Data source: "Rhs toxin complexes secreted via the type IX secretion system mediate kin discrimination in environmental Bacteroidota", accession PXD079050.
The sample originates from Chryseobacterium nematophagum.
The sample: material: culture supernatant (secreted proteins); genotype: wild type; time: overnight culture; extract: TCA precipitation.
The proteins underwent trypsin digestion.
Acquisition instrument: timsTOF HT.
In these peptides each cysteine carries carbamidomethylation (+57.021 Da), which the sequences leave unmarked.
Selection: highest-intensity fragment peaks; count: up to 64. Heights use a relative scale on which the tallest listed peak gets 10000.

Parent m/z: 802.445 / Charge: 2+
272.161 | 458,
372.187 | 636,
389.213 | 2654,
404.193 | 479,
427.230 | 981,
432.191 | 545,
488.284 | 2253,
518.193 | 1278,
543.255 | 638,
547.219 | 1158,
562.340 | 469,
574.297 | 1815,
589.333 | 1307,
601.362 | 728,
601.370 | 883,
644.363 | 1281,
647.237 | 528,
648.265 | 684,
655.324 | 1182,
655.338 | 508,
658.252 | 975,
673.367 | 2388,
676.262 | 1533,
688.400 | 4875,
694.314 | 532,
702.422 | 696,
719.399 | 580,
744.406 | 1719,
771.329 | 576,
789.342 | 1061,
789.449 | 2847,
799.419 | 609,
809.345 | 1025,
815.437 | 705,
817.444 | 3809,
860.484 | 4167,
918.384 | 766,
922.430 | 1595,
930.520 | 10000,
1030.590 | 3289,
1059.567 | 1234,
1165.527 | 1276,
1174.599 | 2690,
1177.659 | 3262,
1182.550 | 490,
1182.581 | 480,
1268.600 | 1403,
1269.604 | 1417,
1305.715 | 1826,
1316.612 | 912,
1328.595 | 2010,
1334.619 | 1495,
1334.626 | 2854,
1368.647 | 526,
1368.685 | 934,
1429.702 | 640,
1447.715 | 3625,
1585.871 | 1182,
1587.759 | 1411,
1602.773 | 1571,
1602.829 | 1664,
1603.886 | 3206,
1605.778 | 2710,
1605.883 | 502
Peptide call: GAGLQFVAASIANSGLK (confident)
PTMs: none
Molecular formula: C71H118N20O22
Backbone bonds with an ion: 8 of 16
Observed mass: 1602.875 Da
Specificity: one end was not made by the enzyme
Order taken from the database: G1-L4, A12-K17
Explained peaks: 272.16 (internal ASI), 372.19 (internal NSGL), 427.23 (b5), 488.28 (internal LQFV), 574.30 (b6), 589.33 (y6), 644.36 (y13-H2O 2+), 673.37 (b7), 702.42 (y7), 744.41 (b8), 789.45 (y8), 815.44 (b9), 860.48 (y9), 1030.59 (y11), 1177.66 (y12), 1305.72 (y13), 1603.89 (precursor)